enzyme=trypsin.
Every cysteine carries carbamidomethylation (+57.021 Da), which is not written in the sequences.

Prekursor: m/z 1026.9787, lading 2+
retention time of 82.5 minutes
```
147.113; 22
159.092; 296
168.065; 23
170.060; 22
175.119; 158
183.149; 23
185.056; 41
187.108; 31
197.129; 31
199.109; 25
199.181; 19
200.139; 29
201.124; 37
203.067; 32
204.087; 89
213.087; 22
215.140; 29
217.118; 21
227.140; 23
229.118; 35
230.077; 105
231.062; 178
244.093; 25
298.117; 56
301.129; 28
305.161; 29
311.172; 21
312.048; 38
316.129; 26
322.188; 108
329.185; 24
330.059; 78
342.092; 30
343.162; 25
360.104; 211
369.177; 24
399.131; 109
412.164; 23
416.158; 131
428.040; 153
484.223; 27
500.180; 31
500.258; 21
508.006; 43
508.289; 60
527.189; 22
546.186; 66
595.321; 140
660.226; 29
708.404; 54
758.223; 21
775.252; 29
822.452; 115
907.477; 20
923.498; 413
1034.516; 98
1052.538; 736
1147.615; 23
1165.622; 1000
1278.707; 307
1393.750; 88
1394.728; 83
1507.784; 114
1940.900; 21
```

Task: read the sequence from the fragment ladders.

Since the precursor at m/z 1026.9787 has charge 2+, its neutral mass is 2051.943 Da.

y ladder from the C-terminus, baseline water + proton = 19.018:
y1 175.119: +156.101 = R
y2 322.188: +147.069 = F
y4 508.289: +186.101 = tentatively S + V, order unknown
y5 595.321: +87.032 = S
y6 708.404: +113.083 = L/I
y7 822.452: +114.048 = N
y8 923.498: +101.046 = T
y9 1052.538: +129.040 = E
y10 1165.622: +113.084 = L/I
y11 1278.707: +113.085 = L/I
y13 1507.784: +229.077 = tentatively D + N, order unknown
From the last y ion to the intact peptide (MH+): 545.17 = an unassigned stretch

Starting from a proton (1.007), the b series reads from the N-terminus:
b2 231.062: +230.055 = maybe D + D
b3 360.104: +129.042 = E
b4 546.186: +186.082 = W
b5 660.226: +114.040 = N
b6 775.252: +115.026 = D

Reading, N- to C-terminus: (230.055 Da)EWNDLLETNLS(186.101 Da)FR (unresolved stretches are given as masses). L = Leu or Ile.

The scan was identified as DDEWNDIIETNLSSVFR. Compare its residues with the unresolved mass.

- DD: calculated 230.054, observed 230.055
- SV: calculated 186.100, observed 186.101
Peptide mass: 2051.944 Da (calculated).

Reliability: confident, 99%
Peak identities: imm. W 159.092; y1 175.119; int SV 187.108; int LS 201.124; a2 203.067; int DI 229.118; int ND 230.077; b2 231.062; int EW-H2O 298.117; int WN 301.129; y2-NH3 305.161; int TNL-H2O 311.172; int EW 316.129; y2 322.188; int TNL 329.185; b3-H2O 342.092; int NDI 343.162; b3 360.104; int WND 416.158; y4 508.289; b4 546.186; y5 595.321; b5 660.226; y6 708.404; b6-NH3 758.223; b6 775.252; y7 822.452; y8 923.498; y9 1052.538; y10-H2O 1147.615; y10 1165.622; y11 1278.707; y13 1507.784